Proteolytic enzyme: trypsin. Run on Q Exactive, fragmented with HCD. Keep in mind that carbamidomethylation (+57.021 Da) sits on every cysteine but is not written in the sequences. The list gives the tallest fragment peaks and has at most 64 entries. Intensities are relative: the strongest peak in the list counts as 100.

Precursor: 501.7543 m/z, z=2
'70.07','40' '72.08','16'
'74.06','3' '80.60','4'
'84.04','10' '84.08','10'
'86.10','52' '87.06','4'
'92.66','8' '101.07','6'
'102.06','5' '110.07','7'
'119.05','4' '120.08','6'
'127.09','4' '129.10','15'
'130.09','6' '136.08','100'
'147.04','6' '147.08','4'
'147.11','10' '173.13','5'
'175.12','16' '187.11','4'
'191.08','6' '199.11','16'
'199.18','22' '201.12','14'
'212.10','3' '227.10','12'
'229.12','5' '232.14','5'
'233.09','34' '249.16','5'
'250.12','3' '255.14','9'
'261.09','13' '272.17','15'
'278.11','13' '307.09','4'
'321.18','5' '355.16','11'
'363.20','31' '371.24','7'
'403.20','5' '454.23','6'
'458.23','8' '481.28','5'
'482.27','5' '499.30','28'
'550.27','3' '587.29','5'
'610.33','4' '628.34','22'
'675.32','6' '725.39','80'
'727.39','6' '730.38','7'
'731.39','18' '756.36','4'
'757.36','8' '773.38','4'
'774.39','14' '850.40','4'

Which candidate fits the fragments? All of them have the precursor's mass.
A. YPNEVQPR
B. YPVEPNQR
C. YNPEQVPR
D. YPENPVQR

(C)
Looking at matched b and y ions, we get 4 for A, 1 for B, 8 for C and 2 for D.

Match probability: 99%
Peaks accounted for:
136.08	immonium Y
725.39	y6
70.07	immonium P
363.20	y6²⁺
499.30	y4
628.34	y5
72.08	immonium V
199.11	internal-PE-CO
175.12	y1
272.17	y2
261.09	b2-NH3
278.11	b2
227.10	internal-PE
355.16	internal-PEQ
84.04	immonium E-H2O
255.14	y2-NH3
371.24	y3
454.23	internal-PEQV
101.07	immonium Q
102.06	immonium E
482.27	y4-NH3
481.28	y4-H2O
610.33	y5-H2O
87.06	immonium N
212.10	internal-NP
250.12	a2